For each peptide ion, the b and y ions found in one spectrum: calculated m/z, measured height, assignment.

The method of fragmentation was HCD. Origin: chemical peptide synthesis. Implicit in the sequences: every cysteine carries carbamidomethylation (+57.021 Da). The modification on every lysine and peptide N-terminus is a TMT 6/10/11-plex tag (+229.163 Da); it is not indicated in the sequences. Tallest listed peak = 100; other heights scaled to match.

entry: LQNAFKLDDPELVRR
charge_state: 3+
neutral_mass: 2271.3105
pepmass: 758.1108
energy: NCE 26
M/Z,Intensity,assignment
175.119,12,y1
385.238,29,y6++
442.751,4,y7++
694.919,17,b8++
752.432,100,b9++
769.468,25,y6
1049.607,4,b14++
//

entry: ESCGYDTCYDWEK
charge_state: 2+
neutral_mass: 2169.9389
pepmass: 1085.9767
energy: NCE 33
M/Z,Intensity,assignment
359.213,40,b1
376.276,76,y1
446.245,22,b2
505.318,30,y2
606.275,7,b3
663.297,10,b4
691.398,100,y3
806.425,22,y4
826.360,19,b5
941.387,89,b6
969.488,10,y5
1202.466,7,b8
1230.566,39,y7
1345.593,10,y8
1480.556,55,b10
//

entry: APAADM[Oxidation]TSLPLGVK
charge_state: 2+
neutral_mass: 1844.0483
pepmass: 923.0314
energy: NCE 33
M/Z,Intensity,assignment
301.207,100,b1
376.276,54,y1
398.260,4,b2
469.297,11,b3
475.344,9,y2
532.366,28,y3
540.334,10,b4
645.450,3,y4
655.361,27,b5
742.502,65,y5
772.931,6,y13++
802.397,1,b6
855.586,5,y6
903.444,1,b7
942.619,8,y7
990.476,3,b8
1043.666,3,y8
1103.560,4,b9
1190.702,2,y9
//

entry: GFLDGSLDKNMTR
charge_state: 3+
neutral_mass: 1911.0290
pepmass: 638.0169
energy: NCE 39
M/Z,Intensity,assignment
175.119,54,y1
287.192,15,b1
434.260,19,b2
439.758,73,y5++
521.250,4,y4
547.344,15,b3
625.840,100,y9++
662.371,54,b4
683.353,12,y10++
696.400,8,b9++
719.393,12,b5
739.895,12,y11++
753.422,19,b10++
806.425,12,b6
813.430,4,y12++
869.466,19,b12++
1034.536,15,b8
//

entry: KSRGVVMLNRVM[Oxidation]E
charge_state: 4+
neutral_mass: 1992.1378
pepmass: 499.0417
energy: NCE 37
M/Z,Intensity,assignment
148.060,45,y1
277.525,26,b3+++
294.218,7,b1++
295.096,21,y2
296.532,26,b4+++
329.555,31,b5+++
337.734,5,b2++
362.578,67,b6+++
406.258,100,b7+++
415.784,7,b3++
443.953,50,b8+++
444.295,45,b4++
481.967,71,b9+++
493.829,43,b5++
534.001,36,b10+++
543.363,95,b6++
567.024,17,b11+++
608.884,90,b7++
664.308,36,y5
665.426,29,b8++
722.447,26,b9++
777.392,26,y6
908.433,10,y7
//

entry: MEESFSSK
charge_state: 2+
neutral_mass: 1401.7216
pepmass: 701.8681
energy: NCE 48
M/Z,Intensity,assignment
361.211,100,b1
376.276,49,y1
463.308,37,y2
490.253,90,b2
550.340,41,y3
619.296,74,b3
697.408,13,y4
706.328,57,b4
784.440,17,y5
853.396,16,b5
913.483,8,y6
940.428,10,b6
1027.460,3,b7
//